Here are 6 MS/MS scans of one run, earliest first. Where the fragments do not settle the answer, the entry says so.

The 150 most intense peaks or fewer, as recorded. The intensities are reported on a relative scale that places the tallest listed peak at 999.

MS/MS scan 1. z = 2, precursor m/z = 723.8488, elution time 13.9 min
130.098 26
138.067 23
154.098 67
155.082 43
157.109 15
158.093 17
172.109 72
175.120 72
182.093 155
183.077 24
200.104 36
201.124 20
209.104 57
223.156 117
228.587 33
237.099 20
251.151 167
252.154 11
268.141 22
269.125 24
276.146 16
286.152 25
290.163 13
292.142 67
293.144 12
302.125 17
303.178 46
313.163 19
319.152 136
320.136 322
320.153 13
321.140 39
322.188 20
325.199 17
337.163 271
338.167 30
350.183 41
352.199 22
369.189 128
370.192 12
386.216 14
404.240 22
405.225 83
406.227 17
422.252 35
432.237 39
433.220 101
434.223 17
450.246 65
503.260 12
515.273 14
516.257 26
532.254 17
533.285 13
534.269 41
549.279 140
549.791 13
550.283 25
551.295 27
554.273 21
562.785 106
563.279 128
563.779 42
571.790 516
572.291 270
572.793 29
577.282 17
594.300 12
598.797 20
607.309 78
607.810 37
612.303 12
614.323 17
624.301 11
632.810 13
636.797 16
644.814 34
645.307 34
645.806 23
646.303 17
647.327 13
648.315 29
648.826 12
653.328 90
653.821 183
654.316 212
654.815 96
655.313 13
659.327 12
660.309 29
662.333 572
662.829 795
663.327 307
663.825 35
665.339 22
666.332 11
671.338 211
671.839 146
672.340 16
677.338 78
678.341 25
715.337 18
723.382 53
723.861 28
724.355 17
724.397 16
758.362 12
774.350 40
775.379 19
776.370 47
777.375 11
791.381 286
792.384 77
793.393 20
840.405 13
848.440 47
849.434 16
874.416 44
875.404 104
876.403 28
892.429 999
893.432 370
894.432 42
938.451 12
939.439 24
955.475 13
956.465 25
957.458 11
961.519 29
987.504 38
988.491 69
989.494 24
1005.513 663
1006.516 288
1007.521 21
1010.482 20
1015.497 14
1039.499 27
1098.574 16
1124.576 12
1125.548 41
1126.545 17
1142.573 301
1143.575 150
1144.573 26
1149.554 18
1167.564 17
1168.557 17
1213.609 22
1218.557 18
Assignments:
ion	m/z
y1+	175.120
y2+	303.178
y9++	624.301
b2+	200.104
b3+	337.163
b4+	450.246
b5+	551.295
b6+	665.339
b8+	956.465
b10++	636.797
y1-H2O+	157.109
y1-NH3+	158.093
y2-NH3+	286.152
b2-H2O+	182.093
b2-NH3+	183.077
b3-H2O+	319.152
b3-NH3+	320.136
b4-H2O+	432.237
b4-NH3+	433.220
b5-H2O+	533.285
b5-NH3+	534.269
b6-H2O+	647.327
b6-NH3+	648.315
b7-NH3+	776.370
b8-H2O+	938.451
b8-NH3+	939.439
a2+	172.109
a4+	422.252
precursor-NH3++	715.337
int AHL	322.188
int HLT	352.199
b3-H2O+ isotope	320.153
b3-NH3+ isotope	321.140
b3+ isotope	338.167
b4-NH3+ isotope	434.223
b7-NH3+ isotope	777.375
Possible identities:
1. QAHLTNQYM[Carbamidomethyl]QR | probable, 90%

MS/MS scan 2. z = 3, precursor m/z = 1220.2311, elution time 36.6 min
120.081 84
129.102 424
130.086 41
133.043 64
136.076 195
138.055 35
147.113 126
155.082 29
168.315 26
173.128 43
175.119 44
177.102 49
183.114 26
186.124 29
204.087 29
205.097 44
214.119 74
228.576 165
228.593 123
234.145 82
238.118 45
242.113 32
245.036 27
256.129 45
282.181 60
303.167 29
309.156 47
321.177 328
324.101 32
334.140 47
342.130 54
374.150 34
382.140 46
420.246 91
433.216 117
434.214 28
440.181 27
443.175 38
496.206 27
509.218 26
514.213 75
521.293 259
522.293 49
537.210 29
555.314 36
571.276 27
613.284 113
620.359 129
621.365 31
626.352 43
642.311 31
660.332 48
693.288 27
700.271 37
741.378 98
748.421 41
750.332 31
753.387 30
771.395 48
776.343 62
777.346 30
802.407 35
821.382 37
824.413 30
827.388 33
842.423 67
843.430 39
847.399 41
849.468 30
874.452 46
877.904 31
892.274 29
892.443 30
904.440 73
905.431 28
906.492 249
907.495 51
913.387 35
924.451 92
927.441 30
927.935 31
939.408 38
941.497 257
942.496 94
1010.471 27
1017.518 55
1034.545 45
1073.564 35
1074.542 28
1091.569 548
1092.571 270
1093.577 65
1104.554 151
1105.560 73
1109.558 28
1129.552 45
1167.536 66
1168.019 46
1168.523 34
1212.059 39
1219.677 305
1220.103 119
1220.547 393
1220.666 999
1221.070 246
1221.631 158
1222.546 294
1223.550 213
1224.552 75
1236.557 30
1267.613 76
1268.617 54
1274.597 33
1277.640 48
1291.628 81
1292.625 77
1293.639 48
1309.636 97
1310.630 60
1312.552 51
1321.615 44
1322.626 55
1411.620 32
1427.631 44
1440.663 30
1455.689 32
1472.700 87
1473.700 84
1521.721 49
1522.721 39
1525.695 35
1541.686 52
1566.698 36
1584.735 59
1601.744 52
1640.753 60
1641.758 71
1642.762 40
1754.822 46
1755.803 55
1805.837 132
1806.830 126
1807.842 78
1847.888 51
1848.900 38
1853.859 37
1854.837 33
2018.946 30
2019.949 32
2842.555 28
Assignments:
ion	m/z
y1+	175.119
y4+	433.216
y7+	847.399
y8+	1010.471
y10+	1222.546
y11+	1321.615
y13+	1521.721
y17+	1847.888
y17++	924.451
b2-H2O+	183.114
b3-H2O+	282.181
a2+	173.128
immonium C(cam)	133.043
immonium Y	136.076
y10+ isotope	1223.550
y10+ 2nd isotope	1224.552
y11+ isotope	1322.626
y13+ isotope	1522.721
y17+ isotope	1848.900
Possible identities:
1. VTVPSC[Carbamidomethyl]SASSC[Carbamidomethyl]SSVTASAAPGTASLVPDYWIDGSNR at M+1 | uncertain, 60%

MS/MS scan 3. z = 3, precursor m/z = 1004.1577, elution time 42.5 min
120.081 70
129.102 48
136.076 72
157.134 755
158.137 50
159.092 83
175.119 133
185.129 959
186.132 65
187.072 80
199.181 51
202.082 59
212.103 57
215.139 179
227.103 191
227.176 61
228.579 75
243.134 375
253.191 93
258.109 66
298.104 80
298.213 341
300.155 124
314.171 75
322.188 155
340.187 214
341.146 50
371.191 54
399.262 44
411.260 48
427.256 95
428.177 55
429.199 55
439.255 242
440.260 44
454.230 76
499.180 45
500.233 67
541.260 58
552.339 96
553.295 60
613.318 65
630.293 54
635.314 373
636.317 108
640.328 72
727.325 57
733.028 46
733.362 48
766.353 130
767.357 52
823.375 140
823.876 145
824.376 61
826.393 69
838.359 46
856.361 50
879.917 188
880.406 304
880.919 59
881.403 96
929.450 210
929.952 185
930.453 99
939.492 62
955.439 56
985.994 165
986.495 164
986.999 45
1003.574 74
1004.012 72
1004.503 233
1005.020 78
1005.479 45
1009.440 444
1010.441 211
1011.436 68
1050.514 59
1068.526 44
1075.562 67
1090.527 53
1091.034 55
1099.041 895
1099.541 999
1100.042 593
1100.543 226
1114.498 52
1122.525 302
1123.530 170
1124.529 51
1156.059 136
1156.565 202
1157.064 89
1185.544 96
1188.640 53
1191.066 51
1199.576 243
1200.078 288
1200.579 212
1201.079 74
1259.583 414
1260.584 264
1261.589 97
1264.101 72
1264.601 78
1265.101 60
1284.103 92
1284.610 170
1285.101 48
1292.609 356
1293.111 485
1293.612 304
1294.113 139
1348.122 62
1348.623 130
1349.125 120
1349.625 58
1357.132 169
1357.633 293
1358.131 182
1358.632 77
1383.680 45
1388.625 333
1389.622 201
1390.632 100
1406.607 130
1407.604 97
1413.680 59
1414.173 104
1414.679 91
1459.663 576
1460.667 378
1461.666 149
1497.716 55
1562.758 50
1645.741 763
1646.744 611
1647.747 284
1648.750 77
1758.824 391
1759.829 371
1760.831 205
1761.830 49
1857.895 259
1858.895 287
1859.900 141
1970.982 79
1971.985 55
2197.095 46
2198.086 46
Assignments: none
Possible identities: none found

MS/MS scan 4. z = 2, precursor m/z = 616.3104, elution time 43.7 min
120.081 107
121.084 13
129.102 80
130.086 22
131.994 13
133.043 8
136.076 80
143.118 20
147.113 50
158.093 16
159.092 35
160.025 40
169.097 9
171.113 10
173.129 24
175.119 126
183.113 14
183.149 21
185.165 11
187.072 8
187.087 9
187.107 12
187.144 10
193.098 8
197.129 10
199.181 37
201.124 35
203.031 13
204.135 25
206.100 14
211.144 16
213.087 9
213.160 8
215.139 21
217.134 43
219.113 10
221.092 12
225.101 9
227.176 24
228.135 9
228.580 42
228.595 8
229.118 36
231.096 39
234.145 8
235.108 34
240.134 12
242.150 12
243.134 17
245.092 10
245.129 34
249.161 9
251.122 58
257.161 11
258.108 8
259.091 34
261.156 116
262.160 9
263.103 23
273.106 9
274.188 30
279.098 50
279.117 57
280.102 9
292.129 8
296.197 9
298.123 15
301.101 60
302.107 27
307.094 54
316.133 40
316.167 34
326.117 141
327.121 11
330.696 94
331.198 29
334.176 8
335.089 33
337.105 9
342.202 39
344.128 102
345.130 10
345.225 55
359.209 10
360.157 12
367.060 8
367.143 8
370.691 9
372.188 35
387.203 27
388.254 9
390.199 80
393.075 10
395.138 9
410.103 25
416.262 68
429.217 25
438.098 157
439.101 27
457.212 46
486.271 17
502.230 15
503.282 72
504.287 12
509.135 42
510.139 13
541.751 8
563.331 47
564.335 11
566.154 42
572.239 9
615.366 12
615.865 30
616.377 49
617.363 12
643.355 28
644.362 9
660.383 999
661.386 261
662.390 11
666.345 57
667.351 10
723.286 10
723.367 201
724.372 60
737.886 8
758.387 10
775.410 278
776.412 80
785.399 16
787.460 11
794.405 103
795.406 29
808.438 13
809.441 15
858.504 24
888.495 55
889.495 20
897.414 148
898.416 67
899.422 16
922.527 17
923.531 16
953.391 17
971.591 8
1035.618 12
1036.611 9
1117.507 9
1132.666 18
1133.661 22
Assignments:
ion	m/z
y1+	175.119
y2+	274.188
y3+	345.225
y4+	416.262
y5+	563.331
y6+	660.383
y6++	330.696
y7+	775.410
y8+	888.495
b3+	344.128
b4+	457.212
b5+	572.239
y1-NH3+	158.093
y2-NH3+	257.161
y6-NH3+	643.355
y7-NH3+	758.387
b3-H2O+	326.117
a3+	316.133
a4+	429.217
int AV-CO	143.118
int AV	171.113
int SL-CO	173.129
int SL-H2O	183.113
int LL-CO	199.181
int SL	201.124
int DP	213.087
int PF-CO	217.134
int FA	219.113
int LL	227.176
int LD	229.118
int AAV	242.150
int PF	245.129
int PFA	316.167
int LLD	342.202
int DPF	360.157
int PFAA	387.203
int PFAAV	486.271
immonium F	120.081
immonium F isotope	121.084
b3-H2O+ isotope	327.121
y6++ isotope	331.198
b3+ isotope	345.130
y5+ isotope	564.335
y6-NH3+ isotope	644.362
y6+ isotope	661.386
y6+ 2nd isotope	662.390
y7+ isotope	776.412
y8+ isotope	889.495
Possible identities:
1. C[Pyro-carbamidomethyl]SLLDPFAAVR | favoured, 70%

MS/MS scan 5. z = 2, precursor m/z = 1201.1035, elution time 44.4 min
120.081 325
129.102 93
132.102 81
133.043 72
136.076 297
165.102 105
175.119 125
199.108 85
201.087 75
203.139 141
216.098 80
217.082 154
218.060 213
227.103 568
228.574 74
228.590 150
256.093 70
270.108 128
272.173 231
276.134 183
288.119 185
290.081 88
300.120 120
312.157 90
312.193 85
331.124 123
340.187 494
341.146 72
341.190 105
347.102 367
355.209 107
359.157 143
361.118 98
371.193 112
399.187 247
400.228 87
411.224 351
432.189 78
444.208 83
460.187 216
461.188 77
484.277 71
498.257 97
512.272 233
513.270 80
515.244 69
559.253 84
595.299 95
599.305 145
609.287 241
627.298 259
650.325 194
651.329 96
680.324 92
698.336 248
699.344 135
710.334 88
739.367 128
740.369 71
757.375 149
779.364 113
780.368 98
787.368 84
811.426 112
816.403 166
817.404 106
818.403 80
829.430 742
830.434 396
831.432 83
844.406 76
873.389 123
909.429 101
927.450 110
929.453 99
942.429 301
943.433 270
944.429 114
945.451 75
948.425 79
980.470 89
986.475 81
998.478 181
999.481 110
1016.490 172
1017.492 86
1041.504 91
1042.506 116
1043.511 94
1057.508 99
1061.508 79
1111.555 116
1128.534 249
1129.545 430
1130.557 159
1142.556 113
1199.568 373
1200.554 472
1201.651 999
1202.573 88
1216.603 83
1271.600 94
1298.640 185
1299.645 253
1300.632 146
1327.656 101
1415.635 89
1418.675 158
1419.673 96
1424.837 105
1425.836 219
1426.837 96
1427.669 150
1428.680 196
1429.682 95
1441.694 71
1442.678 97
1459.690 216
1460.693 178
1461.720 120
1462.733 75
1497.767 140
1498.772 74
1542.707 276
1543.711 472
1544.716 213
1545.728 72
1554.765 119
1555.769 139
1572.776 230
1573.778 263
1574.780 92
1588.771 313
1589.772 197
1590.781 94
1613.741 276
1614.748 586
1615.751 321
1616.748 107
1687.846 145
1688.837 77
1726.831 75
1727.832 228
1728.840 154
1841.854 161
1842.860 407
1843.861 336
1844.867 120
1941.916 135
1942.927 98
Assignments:
ion	m/z
y1+	132.102
y2+	203.139
y8+	829.430
b3+	300.120
b4+	399.187
b5+	512.272
b6+	599.305
b8+	757.375
b9+	844.406
b10+	945.451
b11+	1016.490
b13+	1216.603
b15+	1459.690
b16+	1572.776
y8-H2O+	811.426
b8-H2O+	739.367
b10-H2O+	927.450
b11-H2O+	998.478
b12-H2O+	1111.555
b16-H2O+	1554.765
a4+	371.193
a5+	484.277
int ASE-H2O	270.108
int ASE	288.119
int PDV	312.157
int SQD	331.124
int IPE	340.187
int ASEA	359.157
int PEIA	411.224
int LSQD	444.208
int PEIAS	498.257
int PEIASE	627.298
int IPE isotope	341.190
b8-H2O+ isotope	740.369
y8+ isotope	830.434
y8+ 2nd isotope	831.432
b11-H2O+ isotope	999.481
b11+ isotope	1017.492
b15+ isotope	1460.693
b16-H2O+ isotope	1555.769
b16+ isotope	1573.778
b16+ 2nd isotope	1574.780
Possible identities:
1. SPDVISSASTALSQDIPEIASEAL | probable, 90%
Peptide ends: one end was not made by the enzyme

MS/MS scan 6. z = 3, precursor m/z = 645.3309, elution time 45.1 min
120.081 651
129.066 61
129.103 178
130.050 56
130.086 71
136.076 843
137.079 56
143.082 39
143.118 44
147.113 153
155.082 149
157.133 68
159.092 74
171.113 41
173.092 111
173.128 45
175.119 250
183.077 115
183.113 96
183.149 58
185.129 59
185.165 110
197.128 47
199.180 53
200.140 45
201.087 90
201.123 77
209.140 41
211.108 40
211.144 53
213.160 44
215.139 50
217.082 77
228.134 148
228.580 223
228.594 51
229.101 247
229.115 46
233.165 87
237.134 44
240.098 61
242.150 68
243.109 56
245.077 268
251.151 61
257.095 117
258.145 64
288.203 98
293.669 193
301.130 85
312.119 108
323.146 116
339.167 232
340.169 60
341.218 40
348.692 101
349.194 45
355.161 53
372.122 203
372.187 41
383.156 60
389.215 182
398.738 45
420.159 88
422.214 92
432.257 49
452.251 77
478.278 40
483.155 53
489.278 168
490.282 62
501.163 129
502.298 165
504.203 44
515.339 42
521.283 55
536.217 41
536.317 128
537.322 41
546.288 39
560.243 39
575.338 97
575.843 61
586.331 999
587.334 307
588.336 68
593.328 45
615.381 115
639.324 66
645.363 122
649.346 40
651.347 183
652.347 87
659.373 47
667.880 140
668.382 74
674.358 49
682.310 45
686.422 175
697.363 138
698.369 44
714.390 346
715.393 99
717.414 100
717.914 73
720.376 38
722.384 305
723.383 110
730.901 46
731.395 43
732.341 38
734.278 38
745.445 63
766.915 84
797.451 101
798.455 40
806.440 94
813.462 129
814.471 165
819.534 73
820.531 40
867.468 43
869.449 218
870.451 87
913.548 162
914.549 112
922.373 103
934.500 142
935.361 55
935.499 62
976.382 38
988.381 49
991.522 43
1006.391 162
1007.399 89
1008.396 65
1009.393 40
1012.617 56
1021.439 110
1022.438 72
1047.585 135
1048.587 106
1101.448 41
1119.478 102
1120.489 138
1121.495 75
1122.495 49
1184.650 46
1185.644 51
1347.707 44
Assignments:
ion	m/z
y1+	147.113
y3+	389.215
y4+	502.298
y5+	615.381
y6+	686.422
y7+	814.471
y8+	913.548
y9+	1012.617
y10++	575.338
y12++	667.880
y13++	717.414
b2+	257.095
b3+	372.122
b4+	501.163
b8+	922.373
b9+	1021.439
y1-H2O+	129.103
y1-NH3+	130.086
y2-NH3+	258.145
y3-NH3+	372.187
y7-NH3+	797.451
y12-NH3++	659.373
b4-H2O+	483.155
a2+	229.101
precursor-H2O+++	639.324
int ANH	323.146
int LLN	341.218
int VANH	422.214
y10++ isotope	575.843
y12++ isotope	668.382
y13++ isotope	717.914
y7-NH3+ isotope	798.455
y8+ isotope	914.549
b9+ isotope	1022.438
Possible identities:
1. C[Pyro-carbamidomethyl]LDEVANHVVQALLNQK | favoured, 75%

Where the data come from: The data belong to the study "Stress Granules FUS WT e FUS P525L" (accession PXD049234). Sample origin: Homo sapiens. The study characterises the protein content of stress granules in a neural human cell model carrying wild-type FUS or the ALS-linked FUS P525L mutant. Stress granules induced by arsenite were immunoprecipitated through GFP-tagged G3BP1, with beads-only controls, in triplicate. Sample details: material: stress granule immunoprecipitate; genotype: FUS wild type; treatment: anti-GFP pull-down (GFP-G3BP1); stress: sodium arsenite 0.5 mM. The sample was digested using trypsin. Run on Orbitrap Exploris 480, fragmented with HCD.